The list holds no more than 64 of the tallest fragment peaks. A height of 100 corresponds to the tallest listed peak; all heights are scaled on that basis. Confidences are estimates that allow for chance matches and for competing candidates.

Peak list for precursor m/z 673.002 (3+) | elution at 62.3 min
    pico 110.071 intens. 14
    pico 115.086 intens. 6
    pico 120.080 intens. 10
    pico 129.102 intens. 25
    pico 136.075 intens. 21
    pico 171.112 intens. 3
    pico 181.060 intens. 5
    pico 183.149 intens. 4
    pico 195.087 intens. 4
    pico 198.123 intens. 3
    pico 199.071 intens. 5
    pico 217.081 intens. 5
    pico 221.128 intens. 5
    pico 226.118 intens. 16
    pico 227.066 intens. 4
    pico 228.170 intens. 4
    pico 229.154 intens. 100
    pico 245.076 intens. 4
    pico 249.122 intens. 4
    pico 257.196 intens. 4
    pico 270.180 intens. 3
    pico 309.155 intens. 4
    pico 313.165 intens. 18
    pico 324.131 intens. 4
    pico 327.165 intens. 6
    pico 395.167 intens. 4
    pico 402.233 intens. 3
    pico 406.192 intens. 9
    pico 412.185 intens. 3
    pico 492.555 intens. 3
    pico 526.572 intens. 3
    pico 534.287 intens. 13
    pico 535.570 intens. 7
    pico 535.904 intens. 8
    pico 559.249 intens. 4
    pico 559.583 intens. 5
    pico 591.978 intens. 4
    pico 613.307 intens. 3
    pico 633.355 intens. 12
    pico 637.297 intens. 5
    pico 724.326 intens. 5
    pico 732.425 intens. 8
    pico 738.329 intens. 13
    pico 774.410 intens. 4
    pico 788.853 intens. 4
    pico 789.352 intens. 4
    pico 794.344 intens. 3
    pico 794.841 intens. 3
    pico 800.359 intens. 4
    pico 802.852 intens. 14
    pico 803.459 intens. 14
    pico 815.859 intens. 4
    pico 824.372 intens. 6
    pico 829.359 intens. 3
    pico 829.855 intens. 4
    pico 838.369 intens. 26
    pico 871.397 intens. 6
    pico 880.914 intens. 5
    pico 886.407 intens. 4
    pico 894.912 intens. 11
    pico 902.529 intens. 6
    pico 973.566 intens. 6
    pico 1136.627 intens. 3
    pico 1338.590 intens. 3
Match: EDPQTFYYAVAVVKKDSG
Confidence: 99%
Formula: C92H137N21O30
Intensity explained: 29%
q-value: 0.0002
Protein's organism: Homo sapiens
Ions assigned:
    pico 110.071 intens. 14 "unknown"
    pico 115.086 intens. 6 "unknown"
    pico 120.080 intens. 10 "immonium F"
    pico 129.102 intens. 25 "unknown"
    pico 136.075 intens. 21 "immonium Y"
    pico 171.112 intens. 3 "unknown"
    pico 181.060 intens. 5 "unknown"
    pico 183.149 intens. 4 "unknown"
    pico 195.087 intens. 4 "y4-NH3++"
    pico 198.123 intens. 3 "unknown"
    pico 199.071 intens. 5 "unknown"
    pico 217.081 intens. 5 "a2"
    pico 221.128 intens. 5 "unknown"
    pico 226.118 intens. 16 "unknown"
    pico 227.066 intens. 4 "b2-H2O"
    pico 228.170 intens. 4 "unknown"
    pico 229.154 intens. 100 "unknown"
    pico 245.076 intens. 4 "b2"
    pico 249.122 intens. 4 "unknown"
    pico 257.196 intens. 4 "unknown"
    pico 270.180 intens. 3 "internal-VAV"
    pico 309.155 intens. 4 "internal-PQT-H2O"
    pico 313.165 intens. 18 "unknown"
    pico 324.131 intens. 4 "unknown"
    pico 327.165 intens. 6 "internal-PQT"
    pico 395.167 intens. 4 "unknown"
    pico 402.233 intens. 3 "y8++"
    pico 406.192 intens. 9 "y4"
    pico 412.185 intens. 3 "internal-TFY"
    pico 492.555 intens. 3 "unknown"
    pico 526.572 intens. 3 "unknown"
    pico 534.287 intens. 13 "y5"
    pico 535.570 intens. 7 "unknown"
    pico 535.904 intens. 8 "unknown"
    pico 559.249 intens. 4 "unknown"
    pico 559.583 intens. 5 "unknown"
    pico 591.978 intens. 4 "unknown"
    pico 613.307 intens. 3 "unknown"
    pico 633.355 intens. 12 "y6"
    pico 637.297 intens. 5 "internal-PQTFY"
    pico 724.326 intens. 5 "unknown"
    pico 732.425 intens. 8 "y7"
    pico 738.329 intens. 13 "unknown"
    pico 774.410 intens. 4 "y14++"
    pico 788.853 intens. 4 "unknown"
    pico 789.352 intens. 4 "unknown"
    pico 794.344 intens. 3 "unknown"
    pico 794.841 intens. 3 "unknown"
    pico 800.359 intens. 4 "internal-PQTFYY"
    pico 802.852 intens. 14 "unknown"
    pico 803.459 intens. 14 "y8"
    pico 815.859 intens. 4 "unknown"
    pico 824.372 intens. 6 "unknown"
    pico 829.359 intens. 3 "unknown"
    pico 829.855 intens. 4 "unknown"
    pico 838.369 intens. 26 "unknown"
    pico 871.397 intens. 6 "unknown"
    pico 880.914 intens. 5 "unknown"
    pico 886.407 intens. 4 "unknown"
    pico 894.912 intens. 11 "unknown"
    pico 902.529 intens. 6 "y9"
    pico 973.566 intens. 6 "y10"
    pico 1136.627 intens. 3 "y11"
    pico 1338.590 intens. 3 "unknown"

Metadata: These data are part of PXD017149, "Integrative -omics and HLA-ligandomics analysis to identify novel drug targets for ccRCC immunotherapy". The sample comes from Homo sapiens. Recorded for this sample: material: tumor tissue; clinical group: clear cell renal cell carcinoma; extract: HLA class II peptides (Tü39 and L243 immunoprecipitation). Enzyme: none (no digestion step). Setup: LTQ Orbitrap, HCD.